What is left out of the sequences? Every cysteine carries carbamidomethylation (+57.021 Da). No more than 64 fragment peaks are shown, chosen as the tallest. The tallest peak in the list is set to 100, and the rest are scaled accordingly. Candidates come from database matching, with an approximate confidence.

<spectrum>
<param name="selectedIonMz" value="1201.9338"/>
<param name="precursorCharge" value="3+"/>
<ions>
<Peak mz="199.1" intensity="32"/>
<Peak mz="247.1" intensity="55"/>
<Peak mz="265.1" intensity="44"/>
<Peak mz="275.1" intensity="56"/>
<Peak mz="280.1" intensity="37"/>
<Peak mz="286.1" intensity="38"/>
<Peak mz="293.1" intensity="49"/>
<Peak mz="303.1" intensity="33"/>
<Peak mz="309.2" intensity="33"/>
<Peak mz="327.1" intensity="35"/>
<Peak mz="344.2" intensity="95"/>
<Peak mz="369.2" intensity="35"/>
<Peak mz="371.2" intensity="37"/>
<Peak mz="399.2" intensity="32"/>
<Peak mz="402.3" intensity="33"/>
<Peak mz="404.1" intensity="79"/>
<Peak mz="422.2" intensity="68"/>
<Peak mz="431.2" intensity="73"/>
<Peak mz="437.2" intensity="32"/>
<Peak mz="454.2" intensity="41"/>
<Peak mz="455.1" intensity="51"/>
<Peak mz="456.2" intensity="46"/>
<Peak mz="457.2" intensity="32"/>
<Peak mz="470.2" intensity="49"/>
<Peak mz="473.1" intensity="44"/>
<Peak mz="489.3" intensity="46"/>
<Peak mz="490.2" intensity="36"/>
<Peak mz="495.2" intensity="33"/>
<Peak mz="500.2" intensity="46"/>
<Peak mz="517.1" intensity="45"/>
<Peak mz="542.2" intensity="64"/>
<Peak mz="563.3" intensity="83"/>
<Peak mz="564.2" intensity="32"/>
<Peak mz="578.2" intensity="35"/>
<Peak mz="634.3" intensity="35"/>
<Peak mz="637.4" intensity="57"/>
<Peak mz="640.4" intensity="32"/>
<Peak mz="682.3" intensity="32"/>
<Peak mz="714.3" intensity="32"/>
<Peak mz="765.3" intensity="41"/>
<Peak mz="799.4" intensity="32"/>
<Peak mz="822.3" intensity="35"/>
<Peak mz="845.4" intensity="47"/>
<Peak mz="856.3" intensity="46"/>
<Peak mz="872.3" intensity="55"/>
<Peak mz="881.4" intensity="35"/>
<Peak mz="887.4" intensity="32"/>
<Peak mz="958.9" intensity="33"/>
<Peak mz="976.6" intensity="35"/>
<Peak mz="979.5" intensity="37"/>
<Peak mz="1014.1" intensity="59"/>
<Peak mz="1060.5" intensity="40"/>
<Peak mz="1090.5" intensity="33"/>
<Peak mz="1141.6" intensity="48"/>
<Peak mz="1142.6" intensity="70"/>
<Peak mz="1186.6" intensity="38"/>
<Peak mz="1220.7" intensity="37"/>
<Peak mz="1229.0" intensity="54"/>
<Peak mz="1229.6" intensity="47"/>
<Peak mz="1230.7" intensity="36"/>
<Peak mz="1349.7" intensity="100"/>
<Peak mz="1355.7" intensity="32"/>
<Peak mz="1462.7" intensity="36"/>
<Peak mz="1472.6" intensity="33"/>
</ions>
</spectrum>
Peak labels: 402.3 -> y_4, 489.3 -> y_5, 799.4 -> y_7, 856.3 -> y_8, 1141.6 -> y_11, 1349.7 -> y_13, 1462.7 -> y_14, 958.9 -> y_18(2+), 682.3 -> y_19(3+), 1229.0 -> y_23(2+), 293.1 -> b_2, 422.2 -> b_3, 765.3 -> b_6, 275.1 -> b_2-H2O, 265.1 -> a_2
Proposed sequence: EYEIDDLGVLSPTQQPVQELHAGEVGYFSAAIK [fairly confident]
Modified residues: none
Chemical formula: C162H247N39O54
Explained intensity: 25%
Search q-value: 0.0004
Species: Trichodesmium erythraeum
Measured neutral mass: 3602.780 Da

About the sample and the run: Sample: Trichodesmium erythraeum IMS101. Recorded for this sample: strain: IMS101. Digestion was done with trypsin. Data were collected on Orbitrap Fusion. Fragment tolerance: 0.5 m/z.